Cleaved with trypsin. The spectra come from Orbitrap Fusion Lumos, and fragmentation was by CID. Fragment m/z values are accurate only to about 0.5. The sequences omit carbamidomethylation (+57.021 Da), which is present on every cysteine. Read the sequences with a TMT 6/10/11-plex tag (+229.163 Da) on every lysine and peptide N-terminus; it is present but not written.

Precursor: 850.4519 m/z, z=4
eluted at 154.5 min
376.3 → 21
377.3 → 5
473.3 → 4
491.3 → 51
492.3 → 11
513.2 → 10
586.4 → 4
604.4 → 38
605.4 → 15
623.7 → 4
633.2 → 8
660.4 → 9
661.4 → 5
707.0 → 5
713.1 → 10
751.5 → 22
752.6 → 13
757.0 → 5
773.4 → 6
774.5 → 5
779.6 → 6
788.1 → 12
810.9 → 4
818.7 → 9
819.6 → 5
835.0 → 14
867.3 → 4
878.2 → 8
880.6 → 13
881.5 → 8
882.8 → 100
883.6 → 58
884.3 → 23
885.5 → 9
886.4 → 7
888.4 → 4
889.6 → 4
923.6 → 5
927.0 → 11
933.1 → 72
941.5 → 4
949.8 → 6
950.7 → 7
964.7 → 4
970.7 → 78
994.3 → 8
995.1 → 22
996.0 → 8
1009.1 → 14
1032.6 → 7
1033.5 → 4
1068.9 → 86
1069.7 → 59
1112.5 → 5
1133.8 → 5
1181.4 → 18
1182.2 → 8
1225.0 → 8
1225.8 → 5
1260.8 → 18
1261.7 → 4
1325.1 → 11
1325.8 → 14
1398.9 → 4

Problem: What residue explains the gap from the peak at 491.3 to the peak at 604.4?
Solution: Gap: 113.1 | Match: leucine or isoleucine (L/I) | Residue mass: 113.1

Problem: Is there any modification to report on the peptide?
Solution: Negative.

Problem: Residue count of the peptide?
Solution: A total of 24 residues.

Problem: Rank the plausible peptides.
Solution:
- QQQQFSSLDDKPQFPGASAEFIDK [0.99]

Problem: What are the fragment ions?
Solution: 376.3 y1, 491.3 y2, 604.4 y3, 751.5 y4, 880.6 y5, 818.7 y13^2+, 889.6 b5, 882.8 b11^2+, 995.1 b13^2+, 1068.9 b14^2+, 1181.4 b17^2+, 1325.1 b20^2+, 473.3 y2-H2O, 377.3 y1 iso1, 492.3 y2 iso1, 605.4 y3 iso1, 752.6 y4 iso1, 881.5 y5 iso1

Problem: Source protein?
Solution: 2-oxoisovalerate dehydrogenase subunit alpha, mitochondrial (BCKDHA, P12694), residues 41 to 64.

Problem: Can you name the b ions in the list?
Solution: b5, b11, b13, b14, b17 and b20.

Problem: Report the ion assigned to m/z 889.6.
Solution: m/z 889.6 = b5; the first 5 residues (QQQQF), charge 1+.

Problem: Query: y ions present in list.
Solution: y1, y2, y3, y4, y5 and y13.